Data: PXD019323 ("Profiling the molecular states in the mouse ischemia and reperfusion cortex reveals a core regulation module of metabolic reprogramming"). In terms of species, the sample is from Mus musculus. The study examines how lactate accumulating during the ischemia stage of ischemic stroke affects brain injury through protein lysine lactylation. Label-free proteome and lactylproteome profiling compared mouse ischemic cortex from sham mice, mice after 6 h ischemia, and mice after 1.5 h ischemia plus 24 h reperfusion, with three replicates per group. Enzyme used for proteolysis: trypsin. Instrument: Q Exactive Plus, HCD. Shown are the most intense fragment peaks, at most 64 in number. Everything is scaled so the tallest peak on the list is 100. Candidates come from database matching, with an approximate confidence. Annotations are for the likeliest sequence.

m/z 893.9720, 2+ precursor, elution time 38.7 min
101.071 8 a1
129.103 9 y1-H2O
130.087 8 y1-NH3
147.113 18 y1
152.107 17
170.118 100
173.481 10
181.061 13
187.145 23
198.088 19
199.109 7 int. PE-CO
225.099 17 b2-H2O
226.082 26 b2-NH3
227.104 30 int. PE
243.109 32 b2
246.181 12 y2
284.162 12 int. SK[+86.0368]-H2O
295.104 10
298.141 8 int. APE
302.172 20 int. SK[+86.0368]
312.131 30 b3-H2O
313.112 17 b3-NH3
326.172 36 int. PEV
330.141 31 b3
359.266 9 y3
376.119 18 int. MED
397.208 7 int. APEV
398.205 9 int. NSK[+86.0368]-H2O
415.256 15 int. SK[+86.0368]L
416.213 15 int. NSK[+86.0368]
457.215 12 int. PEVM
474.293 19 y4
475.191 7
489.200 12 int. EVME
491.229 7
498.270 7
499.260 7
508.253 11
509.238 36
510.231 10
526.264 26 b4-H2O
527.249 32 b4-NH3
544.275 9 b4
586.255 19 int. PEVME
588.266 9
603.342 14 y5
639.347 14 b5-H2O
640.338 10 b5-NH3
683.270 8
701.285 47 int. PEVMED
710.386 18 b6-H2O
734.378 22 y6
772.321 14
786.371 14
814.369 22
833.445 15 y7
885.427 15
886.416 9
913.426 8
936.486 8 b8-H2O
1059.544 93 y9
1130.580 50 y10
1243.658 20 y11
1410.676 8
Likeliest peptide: QNSK[+86.0368]LAPEVMEDLVK (0.90)
Modified residues: hydroxyisobutyrylation on K4; Calculated mass: 1785.9183 Da; Error: +6.3 ppm; Intensity explained: 68%; Backbone bonds with an ion: 12 of 14; Protein match: Visinin-like protein 1 (Vsnl1, P62761); Protein positions: 4-18; Taxon: Mus musculus; Observed mass: 1785.929 Da; Residues whose order the peaks leave open: Q1-N2, P7-E8